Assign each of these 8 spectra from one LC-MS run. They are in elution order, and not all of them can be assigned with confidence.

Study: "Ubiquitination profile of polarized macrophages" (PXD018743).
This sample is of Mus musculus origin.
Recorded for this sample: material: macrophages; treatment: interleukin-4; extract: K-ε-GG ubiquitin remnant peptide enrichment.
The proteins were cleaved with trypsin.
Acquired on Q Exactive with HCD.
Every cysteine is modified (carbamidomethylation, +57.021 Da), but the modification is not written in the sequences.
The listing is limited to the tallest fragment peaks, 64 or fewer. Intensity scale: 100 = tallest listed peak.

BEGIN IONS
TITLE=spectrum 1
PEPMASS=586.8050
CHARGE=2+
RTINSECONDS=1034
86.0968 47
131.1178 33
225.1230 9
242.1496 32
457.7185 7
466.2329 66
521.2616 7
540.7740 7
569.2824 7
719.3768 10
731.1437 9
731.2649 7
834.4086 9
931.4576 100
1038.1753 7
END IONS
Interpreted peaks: y(5) (719.3768) | y(6) (834.4086) | y(7) (931.4576) | y(7)++ (466.2329) | b(2) (242.1496) | y(7)-NH3++ (457.7185) | y(8)-H2O++ (521.2616) | b(2)-NH3 (225.1230) | L/I immonium (86.0968)
Proposed sequence: LQPDQSK[GG]SR, 90%
Calculated monoisotopic mass: 1171.5945 Da
Error: +0.8 ppm
Share of listed intensity explained: 80%
Species: Mus musculus
Observed mass: 1171.595 Da

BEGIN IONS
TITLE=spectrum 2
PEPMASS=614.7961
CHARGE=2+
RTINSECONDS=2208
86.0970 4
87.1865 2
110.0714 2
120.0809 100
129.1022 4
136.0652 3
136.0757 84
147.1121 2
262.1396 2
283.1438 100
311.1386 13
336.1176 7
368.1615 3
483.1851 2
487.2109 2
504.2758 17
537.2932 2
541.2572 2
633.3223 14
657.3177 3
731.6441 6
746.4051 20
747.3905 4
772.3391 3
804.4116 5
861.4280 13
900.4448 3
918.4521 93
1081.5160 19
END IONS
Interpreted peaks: y(1) (147.1121) | y(2) (262.1396) | y(3) (504.2758) | y(4) (633.3223) | y(5) (746.4051) | y(6) (861.4280) | y(7) (918.4521) | y(8) (1081.5160) | y(8)++ (541.2572) | b(2) (311.1386) | b(3) (368.1615) | b(4) (483.1851) | y(1)-H2O (129.1022) | y(7)-H2O (900.4448) | a(2) (283.1438) | internal YGD (336.1176) | internal EK[GG]D (487.2109) | L/I immonium (86.0970) | F immonium (120.0809) | Y immonium (136.0757)
Proposed sequence: FYGDLEK[GG]DK, 99%
Calculated monoisotopic mass: 1227.5772 Da
Error: +0.4 ppm
Share of listed intensity explained: 95%
Species: Mus musculus
Observed mass: 1227.578 Da

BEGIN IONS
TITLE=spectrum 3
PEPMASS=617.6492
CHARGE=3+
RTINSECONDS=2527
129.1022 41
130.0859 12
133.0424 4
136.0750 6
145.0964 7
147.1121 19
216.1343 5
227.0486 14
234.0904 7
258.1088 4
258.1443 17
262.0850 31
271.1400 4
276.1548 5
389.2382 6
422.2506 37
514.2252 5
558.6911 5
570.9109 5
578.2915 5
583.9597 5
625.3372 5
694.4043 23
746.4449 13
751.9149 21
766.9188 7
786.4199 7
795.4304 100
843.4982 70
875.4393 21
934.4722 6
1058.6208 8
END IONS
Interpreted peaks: y(1) (147.1121) | y(2) (276.1548) | y(3) (389.2382) | y(6) (746.4449) | y(7) (843.4982) | y(7)++ (422.2506) | y(9) (1058.6208) | y(11)++ (694.4043) | y(12)++ (751.9149) | y(13)++ (795.4304) | y(14)++ (875.4393) | b(2) (262.0850) | y(1)-H2O (129.1022) | y(1)-NH3 (130.0859) | y(2)-H2O (258.1443) | y(13)-H2O++ (786.4199) | a(2) (234.0904) | internal SK (216.1343) | C(cam) immonium (133.0424)
Proposed sequence: TCSDSK[GG]SKPPFLLEK, 85% or TCSDSKSK[GG]PPFLLEK, 10%
Too few site-determining ions to place the modification firmly.
Calculated monoisotopic mass: 1849.9244 Da
Error: +0.7 ppm
Share of listed intensity explained: 85%
Species: Mus musculus
Observed mass: 1849.926 Da

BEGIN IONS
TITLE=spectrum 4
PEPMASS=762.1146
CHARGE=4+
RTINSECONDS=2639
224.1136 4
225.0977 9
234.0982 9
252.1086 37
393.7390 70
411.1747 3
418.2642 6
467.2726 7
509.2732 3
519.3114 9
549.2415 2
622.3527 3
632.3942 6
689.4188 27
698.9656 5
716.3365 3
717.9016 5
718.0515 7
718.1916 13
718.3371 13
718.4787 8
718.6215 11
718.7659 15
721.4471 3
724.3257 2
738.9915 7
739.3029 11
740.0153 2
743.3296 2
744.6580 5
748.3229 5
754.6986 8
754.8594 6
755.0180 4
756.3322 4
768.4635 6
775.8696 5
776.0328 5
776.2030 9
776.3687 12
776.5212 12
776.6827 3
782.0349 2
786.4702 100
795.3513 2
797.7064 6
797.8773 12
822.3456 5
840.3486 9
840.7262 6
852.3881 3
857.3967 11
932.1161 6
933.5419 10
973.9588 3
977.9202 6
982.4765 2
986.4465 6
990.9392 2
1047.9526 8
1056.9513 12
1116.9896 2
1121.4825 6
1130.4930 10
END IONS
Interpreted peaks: y(4) (418.2642) | y(5) (519.3114) | y(6) (632.3942) | y(7) (689.4188) | y(8) (786.4702) | y(8)++ (393.7390) | y(9) (933.5419) | y(9)++ (467.2726) | y(18)++ (982.4765) | y(25)+++ (932.1161) | b(3) (252.1086) | b(8) (739.3029) | b(9) (840.3486) | b(17)++ (977.9202) | b(19)++ (1056.9513) | b(20)++ (1130.4930) | y(8)-H2O (768.4635) | y(18)-NH3++ (973.9588) | b(3)-H2O (234.0982) | b(9)-H2O (822.3456) | b(19)-H2O++ (1047.9526) | b(20)-H2O++ (1121.4825) | a(3) (224.1136)
Proposed sequence: GGHPSSSETK[GG]EEQNKEDGTFPGLTGTLK, 60% or GGHPSSSETKEEQNK[GG]EDGTFPGLTGTLK, 30%
Too few site-determining ions to place the modification firmly.
Species: Mus musculus
Observed mass: 3044.429 Da

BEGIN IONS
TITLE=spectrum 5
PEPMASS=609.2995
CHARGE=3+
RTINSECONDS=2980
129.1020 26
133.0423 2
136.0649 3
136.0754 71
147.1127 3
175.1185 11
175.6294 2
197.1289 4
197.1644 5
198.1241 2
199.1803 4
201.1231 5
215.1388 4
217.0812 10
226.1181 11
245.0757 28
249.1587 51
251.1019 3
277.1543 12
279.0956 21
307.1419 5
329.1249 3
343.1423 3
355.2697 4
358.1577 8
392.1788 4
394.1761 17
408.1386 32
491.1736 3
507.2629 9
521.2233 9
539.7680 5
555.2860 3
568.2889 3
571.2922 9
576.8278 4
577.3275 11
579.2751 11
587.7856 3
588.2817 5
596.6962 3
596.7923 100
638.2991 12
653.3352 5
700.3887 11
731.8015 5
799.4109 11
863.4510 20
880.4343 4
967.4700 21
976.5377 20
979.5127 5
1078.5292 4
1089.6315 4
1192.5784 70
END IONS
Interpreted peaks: y(1) (147.1127) | y(2) (307.1419) | y(3) (394.1761) | y(4) (507.2629) | y(5) (638.2991) | y(6) (880.4343) | y(7) (967.4700) | y(9) (1192.5784) | y(9)++ (596.7923) | y(10)++ (653.3352) | b(2) (277.1543) | b(3) (392.1788) | b(4) (521.2233) | y(1)-H2O (129.1020) | y(9)-H2O++ (587.7856) | y(9)-NH3++ (588.2817) | a(2) (249.1587) | internal PQ-CO (198.1241) | internal LS (201.1231) | internal DE-CO (217.0812) | internal PQ (226.1181) | internal DE (245.0757) | internal YD-CO (251.1019) | internal YD (279.0956) | internal DEI (358.1577) | internal YDE (408.1386) | internal PQSK[GG] (555.2860) | internal PQSK[GG]ML (799.4109) | C(cam) immonium (133.0423) | Y immonium (136.0754)
Proposed sequence: IYDEIPQSK[GG]MLSCK, 99%
Calculated monoisotopic mass: 1824.8750 Da
Error: +0.9 ppm
Share of listed intensity explained: 78%
Species: Mus musculus
Observed mass: 1824.877 Da

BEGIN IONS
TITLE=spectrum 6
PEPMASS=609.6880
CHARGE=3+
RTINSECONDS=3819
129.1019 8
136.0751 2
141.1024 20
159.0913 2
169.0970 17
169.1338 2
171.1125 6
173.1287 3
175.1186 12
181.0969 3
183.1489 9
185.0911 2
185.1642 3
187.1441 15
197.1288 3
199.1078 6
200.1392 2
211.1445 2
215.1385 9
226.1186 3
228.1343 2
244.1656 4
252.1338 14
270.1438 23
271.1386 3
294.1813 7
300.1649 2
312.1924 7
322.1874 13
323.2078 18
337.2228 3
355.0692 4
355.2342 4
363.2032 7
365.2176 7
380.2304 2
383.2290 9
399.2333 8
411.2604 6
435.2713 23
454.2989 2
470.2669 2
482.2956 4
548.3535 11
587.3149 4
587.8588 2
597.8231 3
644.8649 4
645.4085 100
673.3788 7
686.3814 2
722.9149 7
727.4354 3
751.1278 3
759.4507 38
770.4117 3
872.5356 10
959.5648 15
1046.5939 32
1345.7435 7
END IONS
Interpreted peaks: y(1) (175.1186) | y(2) (322.1874) | y(3) (435.2713) | y(4) (548.3535) | y(5) (645.4085) | y(5)++ (323.2078) | y(6) (759.4507) | y(6)++ (380.2304) | y(7) (872.5356) | y(8) (959.5648) | y(9) (1046.5939) | y(10)++ (644.8649) | y(11) (1345.7435) | y(11)++ (673.3788) | y(12)++ (722.9149) | b(2) (169.0970) | b(3) (270.1438) | b(4) (383.2290) | b(5) (482.2956) | b(3)-H2O (252.1338) | b(4)-H2O (365.2176) | a(2) (141.1024) | a(4) (355.2342) | a(5) (454.2989) | internal PT-CO (171.1125) | internal PT-H2O (181.0969) | internal PI-CO (183.1489) | internal TI-CO (187.1441) | internal TI-H2O (197.1288) | internal PT (199.1078) | internal LN-CO (200.1392) | internal PI (211.1445) | internal TI (215.1385) | internal LN (228.1343) | internal PTI-H2O (294.1813) | internal GK[GG] (300.1649) | internal PTI (312.1924) | internal VGK[GG] (399.2333) | internal PTIV (411.2604)
Proposed sequence: APTIVGK[GG]SSLNPILFR, 99%
Calculated monoisotopic mass: 1826.0414 Da
Error: +0.4 ppm
Share of listed intensity explained: 88%
Species: Mus musculus
Observed mass: 1826.042 Da

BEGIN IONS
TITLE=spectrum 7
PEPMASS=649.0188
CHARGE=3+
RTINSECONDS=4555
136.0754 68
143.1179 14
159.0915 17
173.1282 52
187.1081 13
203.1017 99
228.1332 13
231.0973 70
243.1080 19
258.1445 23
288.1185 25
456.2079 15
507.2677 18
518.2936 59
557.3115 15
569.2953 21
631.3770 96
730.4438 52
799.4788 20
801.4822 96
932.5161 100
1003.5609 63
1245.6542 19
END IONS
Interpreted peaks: y(3) (518.2936) | y(4) (631.3770) | y(5) (730.4438) | y(6) (801.4822) | y(7) (932.5161) | y(8) (1003.5609) | y(10) (1245.6542) | b(2) (231.0973) | b(3) (288.1185) | y(2)-H2O (258.1445) | y(9)-H2O++ (557.3115) | b(6)-H2O (569.2953) | a(2) (203.1017) | internal SV (187.1081) | internal LN (228.1332) | internal NQ (243.1080)
Proposed sequence: TEGLSVLNQAMAVIK[GG]EK, 99%
Calculated monoisotopic mass: 1944.0350 Da
Error: -0.2 ppm
Share of listed intensity explained: 79%
Species: Mus musculus
Observed mass: 1944.035 Da

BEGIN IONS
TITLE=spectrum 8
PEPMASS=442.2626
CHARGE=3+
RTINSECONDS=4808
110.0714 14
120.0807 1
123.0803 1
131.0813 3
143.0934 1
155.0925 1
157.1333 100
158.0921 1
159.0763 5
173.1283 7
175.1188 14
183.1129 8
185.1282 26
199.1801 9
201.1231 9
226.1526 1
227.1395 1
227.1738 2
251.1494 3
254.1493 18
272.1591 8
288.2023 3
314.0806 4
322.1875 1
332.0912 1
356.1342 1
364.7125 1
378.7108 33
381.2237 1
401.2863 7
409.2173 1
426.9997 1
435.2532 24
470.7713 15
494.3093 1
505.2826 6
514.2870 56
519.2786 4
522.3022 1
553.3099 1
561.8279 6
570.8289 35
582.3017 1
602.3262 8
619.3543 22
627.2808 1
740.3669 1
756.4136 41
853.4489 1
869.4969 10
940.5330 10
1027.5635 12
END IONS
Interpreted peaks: y(1) (175.1188) | y(2) (288.2023) | y(3) (401.2863) | y(8) (940.5330) | y(8)++ (470.7713) | b(2) (201.1231) | b(3) (272.1591) | b(5) (522.3022) | b(8) (853.4489) | y(1)-NH3 (158.0921) | b(2)-H2O (183.1129) | b(3)-H2O (254.1493) | a(2) (173.1283) | a(5) (494.3093) | internal ALH (322.1875) | internal SALH (409.2173) | H immonium (110.0714) | F immonium (120.0807)
Proposed sequence: LSALHFSPALLR, 99%
Calculated monoisotopic mass: 1323.7663 Da
Error: -0.3 ppm
Share of listed intensity explained: 22%
Species: Mus musculus
Observed mass: 1323.766 Da